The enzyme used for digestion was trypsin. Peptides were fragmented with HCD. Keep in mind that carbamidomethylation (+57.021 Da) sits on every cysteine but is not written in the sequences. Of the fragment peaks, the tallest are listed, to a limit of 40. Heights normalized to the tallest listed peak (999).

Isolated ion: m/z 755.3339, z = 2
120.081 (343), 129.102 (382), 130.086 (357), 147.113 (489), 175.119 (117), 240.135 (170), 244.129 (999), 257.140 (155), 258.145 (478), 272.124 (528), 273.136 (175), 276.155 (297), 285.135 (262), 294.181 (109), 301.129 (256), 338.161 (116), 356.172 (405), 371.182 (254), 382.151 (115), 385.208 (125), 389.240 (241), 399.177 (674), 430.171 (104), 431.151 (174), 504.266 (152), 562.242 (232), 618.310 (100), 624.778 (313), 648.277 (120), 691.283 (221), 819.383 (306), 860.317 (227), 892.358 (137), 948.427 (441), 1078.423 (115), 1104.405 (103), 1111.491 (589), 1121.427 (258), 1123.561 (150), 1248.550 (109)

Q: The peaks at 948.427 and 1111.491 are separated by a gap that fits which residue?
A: Spacing 163.064 -> tyrosine (Y), residue mass 163.063.

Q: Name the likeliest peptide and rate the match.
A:
1) (carb)-AFHYESNNDLEK	very strong

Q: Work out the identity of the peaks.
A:
b3	399.177
y9	1111.491
y1	147.113
y2-H2O	258.145
y8	948.427
y1-H2O	129.102
y1-NH3	130.086
imm(F)	120.081
y10^2	624.778
y7	819.383
y2	276.155
int FH	285.135
b9	1121.427
int HY	301.129
a3	371.182
y3	389.240
b4	562.242
b5	691.283
int HY-CO	273.136
int SNND	431.151
int FH-CO	257.140
y4	504.266
b7	892.358
y10	1248.550
int HYE	430.171
b9-NH3	1104.405
y5	618.310